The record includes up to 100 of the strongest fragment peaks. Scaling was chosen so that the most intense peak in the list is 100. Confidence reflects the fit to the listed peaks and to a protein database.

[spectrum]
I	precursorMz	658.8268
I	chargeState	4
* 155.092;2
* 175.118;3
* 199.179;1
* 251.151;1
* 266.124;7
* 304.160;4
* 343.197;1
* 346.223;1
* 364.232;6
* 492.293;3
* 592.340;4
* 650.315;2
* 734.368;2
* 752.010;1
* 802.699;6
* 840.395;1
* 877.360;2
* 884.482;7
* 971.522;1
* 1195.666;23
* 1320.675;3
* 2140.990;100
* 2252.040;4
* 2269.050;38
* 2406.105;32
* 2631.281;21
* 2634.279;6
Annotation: 175.118 [y1 +R]; 304.160 [y2 +E]; 734.368 [y6]; 2140.990 [y22]; 2269.050 [y23 +Q]; 2406.105 [y24 +H]; 802.699 [y24^3]; 840.395 [y25^3 +L]; 364.232 [b3 +LLH]; 492.293 [b4 +Q]; 2252.040 [y23-NH3]; 346.223 [b3-H2O]; 343.197 [b7-H2O^2]; 199.179 [a2]; 251.151 [int LH]; 266.124 [int HQ]
Proposed peptide: LLHQPGGGRGGEAEGGRPGDSTLEER (fairly high, 90%)
Modifications: none | Calculated monoisotopic mass: 2631.2750 Da | Mass error: +1.2 ppm | Cleavages seen: 7 of 25 | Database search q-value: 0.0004 | Protein's organism: Homo sapiens | Observed mass: 2631.278 Da

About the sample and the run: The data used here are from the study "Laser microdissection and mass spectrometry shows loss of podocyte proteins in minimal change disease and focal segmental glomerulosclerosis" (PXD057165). The sample was taken from Homo sapiens. The sample: material: kidney glomeruli (laser-microdissected, FFPE biopsy); clinical group: primary focal segmental glomerulosclerosis. The proteins were cleaved with trypsin. Source instrument: Q Exactive.